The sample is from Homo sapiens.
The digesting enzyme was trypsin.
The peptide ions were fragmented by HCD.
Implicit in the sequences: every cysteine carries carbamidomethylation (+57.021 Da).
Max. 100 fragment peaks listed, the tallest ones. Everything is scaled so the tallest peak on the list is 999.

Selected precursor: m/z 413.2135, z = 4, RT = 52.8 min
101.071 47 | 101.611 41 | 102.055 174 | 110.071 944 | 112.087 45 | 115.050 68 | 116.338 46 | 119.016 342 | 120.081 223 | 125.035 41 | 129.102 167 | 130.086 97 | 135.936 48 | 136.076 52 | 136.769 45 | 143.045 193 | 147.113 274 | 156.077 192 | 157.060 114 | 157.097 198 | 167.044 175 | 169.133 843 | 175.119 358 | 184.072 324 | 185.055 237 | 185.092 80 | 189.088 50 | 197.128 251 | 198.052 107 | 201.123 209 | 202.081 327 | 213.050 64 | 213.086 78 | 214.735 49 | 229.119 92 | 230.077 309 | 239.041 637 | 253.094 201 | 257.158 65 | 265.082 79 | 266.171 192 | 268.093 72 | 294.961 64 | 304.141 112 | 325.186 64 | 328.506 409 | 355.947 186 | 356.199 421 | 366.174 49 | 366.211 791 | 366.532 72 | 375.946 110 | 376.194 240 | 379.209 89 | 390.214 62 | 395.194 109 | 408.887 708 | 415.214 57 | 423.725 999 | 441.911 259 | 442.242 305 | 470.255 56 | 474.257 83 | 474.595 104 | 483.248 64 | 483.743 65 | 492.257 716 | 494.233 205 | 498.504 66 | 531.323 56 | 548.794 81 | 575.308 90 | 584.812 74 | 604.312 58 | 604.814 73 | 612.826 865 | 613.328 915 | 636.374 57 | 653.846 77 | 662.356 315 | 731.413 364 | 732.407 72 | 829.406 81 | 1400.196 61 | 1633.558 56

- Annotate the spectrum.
  175.119 is y1 +R | 266.171 is y4++ +SLR | 731.413 is y6 +AE | 366.211 is y6++ | 423.725 is y7++ +N[Deamidated] | 492.257 is y8++ +H | 328.506 is y8+++ | 548.794 is y9++ +I | 612.826 is y11++ +GA | 408.887 is y11+++ | 662.356 is y12++ +V | 441.911 is y12+++ | 474.257 is y13+++ +P | 355.947 is y13++++ | 230.077 is b2 +ND | 829.406 is y7-NH3 | 415.214 is y7-NH3++ | 483.248 is y8-H2O++ | 483.743 is y8-NH3++ | 575.308 is y10-H2O++ | 604.312 is y11-NH3++ | 653.846 is y12-NH3++ | 213.050 is b2-NH3 | 202.081 is a2 | 129.102 is VG-CO internal | 157.097 is VG internal | 169.133 is PV-CO internal | 185.092 is DP-CO internal | 197.128 is PV internal | 201.123 is SL internal | 213.086 is DP internal | 253.094 is HN[Deamidated] internal | 325.186 is PVGA internal | 366.174 is IHN[Deamidated] internal | 379.209 is GAIH internal | 102.055 is immonium E | 110.071 is immonium H | 112.087 is immonium R-NH3 | 442.242 is y12+++ isotope | 474.595 is y13+++ isotope | 604.814 is y11-NH3++ isotope | 613.328 is y11++ isotope

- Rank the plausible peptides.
  NDPVGAIHN[Deamidated]AESLRR (0.99)